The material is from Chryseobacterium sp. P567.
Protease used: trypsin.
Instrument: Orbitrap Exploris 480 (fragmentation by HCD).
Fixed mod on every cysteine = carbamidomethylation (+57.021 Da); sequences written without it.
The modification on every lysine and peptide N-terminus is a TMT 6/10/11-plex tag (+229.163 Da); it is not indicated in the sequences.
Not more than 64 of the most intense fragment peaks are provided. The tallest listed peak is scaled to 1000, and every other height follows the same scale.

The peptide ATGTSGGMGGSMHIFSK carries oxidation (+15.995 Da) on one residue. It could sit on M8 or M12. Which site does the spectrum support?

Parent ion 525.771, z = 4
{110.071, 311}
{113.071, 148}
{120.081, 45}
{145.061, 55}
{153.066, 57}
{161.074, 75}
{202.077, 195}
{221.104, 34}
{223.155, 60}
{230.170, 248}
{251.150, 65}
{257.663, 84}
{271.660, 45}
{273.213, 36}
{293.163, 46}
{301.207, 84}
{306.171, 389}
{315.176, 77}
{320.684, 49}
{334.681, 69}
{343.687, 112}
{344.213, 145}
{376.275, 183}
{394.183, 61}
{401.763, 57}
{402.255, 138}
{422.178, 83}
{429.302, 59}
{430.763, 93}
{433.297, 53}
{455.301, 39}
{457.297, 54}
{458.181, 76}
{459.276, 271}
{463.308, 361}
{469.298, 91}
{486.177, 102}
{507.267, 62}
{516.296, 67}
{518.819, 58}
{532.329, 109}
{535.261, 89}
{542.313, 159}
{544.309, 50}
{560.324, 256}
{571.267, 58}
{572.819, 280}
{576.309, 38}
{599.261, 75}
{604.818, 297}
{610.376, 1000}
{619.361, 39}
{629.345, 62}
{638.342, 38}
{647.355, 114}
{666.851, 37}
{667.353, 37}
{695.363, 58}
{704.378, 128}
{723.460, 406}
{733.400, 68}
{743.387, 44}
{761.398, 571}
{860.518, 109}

The answer is M12, corresponding to ATGTSGGMGGSM[Oxidation]HIFSK. There is a fit between y8++ at 576.309 and y9++ at 604.818 and M12, and none between y8++ at 576.309 and y9++ at 604.818 and M8.

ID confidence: secure
Fragment assignments:
  376.275 y1
  463.308 y2
  610.376 y3
  723.460 y4
  860.518 y5
  430.763 y5++
  576.309 y8++
  604.818 y9++
  301.207 b1
  402.255 b2
  459.276 b3
  560.324 b4
  647.355 b5
  704.378 b6
  761.398 b7
  223.155 y2-H2O++
  544.309 y8-CH4SO++
  572.819 y9-CH4SO++
  542.313 b4-H2O
  629.345 b5-H2O
  743.387 b7-H2O
  273.213 a1
  532.329 a4
  619.361 a5
  733.400 a7
  145.061 int. SG
  251.150 int. HI
  110.071 immonium H
  120.081 immonium F
  230.170 whole tag